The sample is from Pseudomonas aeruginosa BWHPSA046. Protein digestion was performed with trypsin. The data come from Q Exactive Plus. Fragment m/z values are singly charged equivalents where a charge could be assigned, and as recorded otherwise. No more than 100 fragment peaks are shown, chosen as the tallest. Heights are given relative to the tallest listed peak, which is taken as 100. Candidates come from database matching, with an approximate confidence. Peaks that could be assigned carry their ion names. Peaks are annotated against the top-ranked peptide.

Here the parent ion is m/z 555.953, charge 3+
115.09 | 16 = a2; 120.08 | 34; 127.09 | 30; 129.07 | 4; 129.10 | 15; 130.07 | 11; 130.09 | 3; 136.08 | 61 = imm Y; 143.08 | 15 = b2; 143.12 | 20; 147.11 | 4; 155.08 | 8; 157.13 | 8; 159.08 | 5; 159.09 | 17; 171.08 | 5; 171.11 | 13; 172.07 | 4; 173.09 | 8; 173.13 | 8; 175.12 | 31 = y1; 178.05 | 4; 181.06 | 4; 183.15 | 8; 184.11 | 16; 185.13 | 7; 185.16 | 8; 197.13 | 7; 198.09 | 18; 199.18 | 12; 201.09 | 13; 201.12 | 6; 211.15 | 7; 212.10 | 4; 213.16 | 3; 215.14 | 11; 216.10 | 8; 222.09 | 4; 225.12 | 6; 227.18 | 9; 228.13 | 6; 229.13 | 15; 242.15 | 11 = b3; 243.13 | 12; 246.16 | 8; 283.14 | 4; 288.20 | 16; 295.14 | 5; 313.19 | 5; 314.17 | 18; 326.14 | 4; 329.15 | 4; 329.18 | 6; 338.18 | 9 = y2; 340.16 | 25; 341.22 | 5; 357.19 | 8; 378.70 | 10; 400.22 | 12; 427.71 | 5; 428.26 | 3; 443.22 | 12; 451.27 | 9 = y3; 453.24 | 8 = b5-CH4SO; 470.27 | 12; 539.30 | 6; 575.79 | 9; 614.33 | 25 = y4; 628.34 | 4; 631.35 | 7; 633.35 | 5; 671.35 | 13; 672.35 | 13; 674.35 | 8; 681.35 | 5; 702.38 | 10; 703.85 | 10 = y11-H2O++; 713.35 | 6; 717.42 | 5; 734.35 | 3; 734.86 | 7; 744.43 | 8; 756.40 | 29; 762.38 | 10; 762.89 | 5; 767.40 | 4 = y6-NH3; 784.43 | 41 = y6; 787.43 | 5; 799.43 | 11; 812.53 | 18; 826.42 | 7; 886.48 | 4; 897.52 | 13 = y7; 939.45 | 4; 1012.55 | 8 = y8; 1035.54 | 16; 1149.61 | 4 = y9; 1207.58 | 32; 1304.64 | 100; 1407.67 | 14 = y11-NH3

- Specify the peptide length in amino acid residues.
  Residues: 14.

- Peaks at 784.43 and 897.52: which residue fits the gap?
  The separation is 113.09, consistent with leucine or isoleucine (L/I) at residue mass 113.08.

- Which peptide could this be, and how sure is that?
  AAVQM(+15.99)HDIGLYLYR
Estimated probability: 99%